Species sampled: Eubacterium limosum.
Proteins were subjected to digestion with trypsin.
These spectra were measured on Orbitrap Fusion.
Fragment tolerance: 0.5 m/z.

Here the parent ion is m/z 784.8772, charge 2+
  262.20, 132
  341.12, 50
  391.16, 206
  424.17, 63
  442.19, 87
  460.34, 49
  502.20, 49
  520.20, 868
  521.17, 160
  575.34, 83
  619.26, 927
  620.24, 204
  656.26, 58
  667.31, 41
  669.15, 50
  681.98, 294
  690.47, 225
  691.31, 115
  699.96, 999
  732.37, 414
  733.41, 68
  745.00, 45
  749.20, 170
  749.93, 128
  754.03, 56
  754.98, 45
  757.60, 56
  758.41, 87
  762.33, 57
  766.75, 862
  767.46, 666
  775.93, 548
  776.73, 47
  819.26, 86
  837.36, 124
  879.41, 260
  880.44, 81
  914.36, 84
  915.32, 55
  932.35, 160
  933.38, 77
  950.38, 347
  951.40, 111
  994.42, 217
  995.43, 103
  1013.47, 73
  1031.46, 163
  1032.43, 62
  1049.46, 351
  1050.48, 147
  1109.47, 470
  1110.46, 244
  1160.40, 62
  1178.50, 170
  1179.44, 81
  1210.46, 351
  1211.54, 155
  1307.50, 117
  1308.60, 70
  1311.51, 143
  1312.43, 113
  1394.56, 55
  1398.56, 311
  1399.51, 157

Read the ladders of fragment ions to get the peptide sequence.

Precursor m/z = 784.8772, charge = 2+, neutral mass = 1567.740 Da.

Series: y; read from: C-terminus; start: water plus a proton (19.018):
y2 262.20: +243.18 = a gap (could be D + K/Q, or E + N, or G + W, or R + S, in either order)
y3 391.16: +128.96 = E
y4 520.20: +129.04 = E
y5 619.26: +99.06 = V
y6 732.37: +113.11 = L/I
y7 879.41: +147.04 = F
y8 994.42: +115.01 = D
y9 1109.47: +115.05 = D
y10 1210.46: +100.99 = T
y11 1311.51: +101.05 = T
y12 1398.56: +87.05 = S
Last y ion to whole peptide (MH+): 170.19 = a gap (could be A + V, or G + L/I, in either order)

b ladder (N-terminus first), start = proton (1.007):
b? 460.34: +459.33 = a gap (residues unknown)
b? 575.34: +115.00 = D
b? 837.36: +262.02 = a gap (could be D + F, or D + M(+15.99), or M + M, or V + Y, in either order)
b? 950.38: +113.02 = L/I
b? 1049.46: +99.08 = V
b? 1178.50: +129.04 = E
b? 1307.50: +129.00 = E
b? 1394.56: +87.06 = S
What remains between the final b ion and the whole peptide (MH+, less water)? 156.18 = R

These steps get as far as {170.19}STTDDFLVEESR, leaving the gaps open. L is written for L/I.

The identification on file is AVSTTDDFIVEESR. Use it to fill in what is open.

170.19 Da is AV, whose residues add up to 170.106.
The peptide's calculated mass is 1567.737 Da.

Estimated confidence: confident
Ions assigned:
262.20  y2
341.12  b4-H2O
391.16  y3
442.19  b5-H2O
460.34  b5
502.20  y4-H2O
520.20  y4
521.17  y4 13C
575.34  b6
619.26  y5
620.24  y5 13C
656.26  y11^2+
699.96  y12^2+
732.37  y6
733.41  y6 13C
775.93  p-H2O^2+
819.26  b8-H2O
837.36  b8
879.41  y7
880.44  y7 13C
932.35  b9-H2O
933.38  b9-H2O 13C
950.38  b9
951.40  b9 13C
994.42  y8
995.43  y8 13C
1031.46  b10-H2O
1032.43  b10-H2O 13C
1049.46  b10
1050.48  b10 13C
1109.47  y9
1110.46  y9 13C
1160.40  b11-H2O
1178.50  b11
1179.44  b11 13C
1210.46  y10
1211.54  y10 13C
1307.50  b12
1308.60  b12 13C
1311.51  y11
1312.43  y11 13C
1394.56  b13
1398.56  y12
1399.51  y12 13C